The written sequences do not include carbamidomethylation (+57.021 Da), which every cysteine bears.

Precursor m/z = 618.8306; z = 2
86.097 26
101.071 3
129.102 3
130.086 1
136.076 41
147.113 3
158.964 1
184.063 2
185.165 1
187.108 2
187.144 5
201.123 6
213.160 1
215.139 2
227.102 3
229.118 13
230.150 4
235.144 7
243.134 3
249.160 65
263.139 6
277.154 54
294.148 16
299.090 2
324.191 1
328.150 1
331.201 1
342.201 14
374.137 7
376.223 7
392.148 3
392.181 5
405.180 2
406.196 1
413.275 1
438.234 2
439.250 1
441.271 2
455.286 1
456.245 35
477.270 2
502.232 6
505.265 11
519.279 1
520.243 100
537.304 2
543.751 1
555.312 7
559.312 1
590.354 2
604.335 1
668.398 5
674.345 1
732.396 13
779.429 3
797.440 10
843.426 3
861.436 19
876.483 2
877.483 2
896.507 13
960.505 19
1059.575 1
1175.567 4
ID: LYVELVPEM[+15.9949]K
Est. probability: 99%
Close rivals: none found
Mods: oxidation on M9; Formula: C57H93N11O17S; Monoisotopic mass: 1235.6472 Da; Explained intensity: 92%; Cleavages seen: 6 of 9; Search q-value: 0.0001; Organism: Candidatus Nitrosocaldus; Precursor neutral mass: 1235.647 Da
Fragment matches:
* 86.097 = immonium L/I
* 129.102 = y1-H2O
* 130.086 = y1-NH3
* 136.076 = immonium Y
* 147.113 = y1
* 185.165 = LV-CO internal
* 201.123 = VE-CO internal
* 213.160 = LV internal
* 215.139 = EL-CO internal
* 227.102 = PE internal
* 229.118 = VE internal
* 230.150 = y2-CH4SO
* 235.144 = YV-CO internal
* 243.134 = EL internal
* 249.160 = a2
* 263.139 = YV internal
* 277.154 = b2
* 294.148 = y2
* 324.191 = VEL-H2O internal
* 342.201 = VEL internal
* 374.137 = PEM[+15.9949] internal
* 376.223 = b3
* 392.181 = YVE internal
* 405.180 = y3-H2O
* 439.250 = ELVP internal
* 441.271 = VELV internal
* 456.245 = y4-CH4SO
* 477.270 = a4
* 502.232 = y4-H2O
* 505.265 = b4
* 520.243 = y4
* 555.312 = y5-CH4SO
* 668.398 = y6-CH4SO
* 732.396 = y6
* 797.440 = y7-CH4SO
* 843.426 = y7-H2O
* 861.436 = y7
* 896.507 = y8-CH4SO
* 960.505 = y8
* 1059.575 = y9-CH4SO

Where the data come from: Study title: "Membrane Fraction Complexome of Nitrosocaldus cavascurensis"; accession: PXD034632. Biological source: Candidatus Nitrosocaldus cavascurensis. Membranes isolated by ultracentrifugation, solubilized with DDM, separated on 3-12% blue-native PAGE; bands excised, reduced, alkylated, trypsin digested, StageTip desalted; nanoLC (UltiMate 3000) Q Exactive HF-X, HCD, label-free. Protease used: trypsin. Note that fragments of known charge are reported as if singly charged.